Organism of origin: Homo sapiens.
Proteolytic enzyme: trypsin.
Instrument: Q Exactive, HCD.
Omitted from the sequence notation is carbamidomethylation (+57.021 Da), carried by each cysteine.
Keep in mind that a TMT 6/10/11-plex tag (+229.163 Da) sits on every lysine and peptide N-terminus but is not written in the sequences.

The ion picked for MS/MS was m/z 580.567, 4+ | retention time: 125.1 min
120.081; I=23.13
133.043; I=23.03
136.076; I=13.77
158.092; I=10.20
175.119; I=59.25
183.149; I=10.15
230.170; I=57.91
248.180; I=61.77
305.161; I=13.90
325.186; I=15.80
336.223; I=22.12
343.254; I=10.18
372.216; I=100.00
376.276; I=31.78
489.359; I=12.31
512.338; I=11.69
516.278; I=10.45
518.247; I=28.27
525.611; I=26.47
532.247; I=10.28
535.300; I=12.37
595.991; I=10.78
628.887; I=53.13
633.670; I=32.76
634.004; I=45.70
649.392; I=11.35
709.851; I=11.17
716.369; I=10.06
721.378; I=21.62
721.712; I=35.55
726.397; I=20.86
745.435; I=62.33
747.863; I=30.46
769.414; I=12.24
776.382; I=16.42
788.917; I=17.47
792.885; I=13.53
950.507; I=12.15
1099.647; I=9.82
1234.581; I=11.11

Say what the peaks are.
{"imm F": 120.081, "imm C(cam)": 133.043, "y(1)-17": 158.092, "y(1)": 175.119, "intact tag": 230.170, "y(2)-17": 305.161, "int. PLN": 325.186, "b(1)": 343.254, "b(4)^2": 372.216, "int. PGK": 512.338, "b(9)^3": 525.611, "b(6)^2": 532.247, "y(4)": 535.300, "y(9)^2": 628.887, "b(12)^3": 633.670, "b(12)^3+i": 634.004, "b(4)-17": 726.397, "y(6)": 745.435, "y(11)^2": 788.917}

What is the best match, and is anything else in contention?
1) IREDCCPGKPLNVFR	0.99

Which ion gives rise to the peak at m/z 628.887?
The peak at m/z 628.887 is y(9)^2: the last 9 residues (PGKPLNVFR), charge 2+.

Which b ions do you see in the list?
b1, b4, b6, b9 and b12.